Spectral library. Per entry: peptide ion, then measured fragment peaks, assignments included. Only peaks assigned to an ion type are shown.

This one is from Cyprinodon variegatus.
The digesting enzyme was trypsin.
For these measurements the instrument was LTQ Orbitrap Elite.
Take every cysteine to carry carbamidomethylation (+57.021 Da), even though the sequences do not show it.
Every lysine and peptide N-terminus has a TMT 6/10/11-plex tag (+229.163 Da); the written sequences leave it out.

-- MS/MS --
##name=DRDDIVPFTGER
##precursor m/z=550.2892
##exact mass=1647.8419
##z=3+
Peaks
102.055	2 = Imm-E
112.087	2 = Imm-R-NH3
120.081	2 = Imm-F
159.076	3 = int(TG)
175.119	14 = y1+
197.129	3 = int(VP)
213.159	1 = int(IV)
217.133	5 = int(PF-CO)
230.170	5 = cleaved tag
245.128	5 = int(PF)
251.152	1 = b2++
288.119	2 = int(TGE)
344.156	3 = y3-NH3+
345.196	2 = b1+
346.175	2 = int(PFT)
353.679	2 = y6++
361.183	2 = y3+
422.722	6 = b5++
462.229	5 = y4+
520.780	2 = b7++
599.300	3 = b3-NH3+
609.300	11 = y5+
688.334	3 = y6-H2O+
689.326	6 = y6-NH3+
706.352	25 = y6+
714.327	15 = b4-NH3+
731.353	100 = b4+
805.419	3 = y7+
918.499	5 = y8+
943.506	16 = b6+
Conf.: 0.99

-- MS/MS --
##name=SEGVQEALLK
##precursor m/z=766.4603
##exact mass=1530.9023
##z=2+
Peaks
230.170	100 = cleaved tag
285.155	2 = int(GVQ)
289.207	6 = a1+
317.202	18 = b1+
329.146	6 = int(QEA)
376.276	45 = y1+
414.199	3 = int(EGVQ)
418.249	14 = a2+
442.229	2 = int(QEAL)
446.245	20 = b2+
475.271	4 = a3+
489.360	29 = y2+
503.266	31 = b3+
574.340	27 = a4+
602.335	38 = b4+
602.443	15 = y3+
673.481	19 = y4+
702.396	5 = a5+
730.393	33 = b5+
757.447	3 = precursor-H2O++
802.522	12 = y5+
831.443	10 = a6+
859.436	56 = b6+
902.474	9 = a7+
913.548	4 = y6-NH3+
930.471	54 = b7+
930.578	7 = y6+
1015.555	8 = a8+
1029.646	5 = y7+
1043.555	26 = b8+
1156.640	12 = b9+
1531.912	57 = precursor+
Conf.: 0.99

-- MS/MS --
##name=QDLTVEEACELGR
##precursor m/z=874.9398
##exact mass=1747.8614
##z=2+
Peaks
102.055	12 = Imm-E
112.087	11 = Imm-R-NH3
133.043	14 = Imm-C(cam)
158.092	25 = y1-NH3+
175.119	43 = y1+
215.115	14 = y2-NH3+
230.171	86 = cleaved tag
232.141	14 = y2+
312.120	10 = int(EEA-H2O)
330.130	15 = int(EEA)
330.166	14 = int(DLT)
330.234	43 = a1+
345.225	38 = y3+
358.230	30 = b1+
361.118	25 = int(EAC)
403.167	8 = int(CEL)
473.256	100 = b2+
586.341	12 = b3+
669.378	15 = b4-H2O+
687.386	50 = b4+
705.335	39 = y6+
786.456	29 = b5+
834.376	15 = y7+
915.496	39 = b6+
963.416	19 = y8+
1044.538	24 = b7+
1062.481	15 = y9+
1063.493	18 = y9+ M+1
1115.575	22 = b8+
1163.535	15 = y10+
1276.624	58 = y11+
1748.869	78 = precursor+
Conf.: 0.99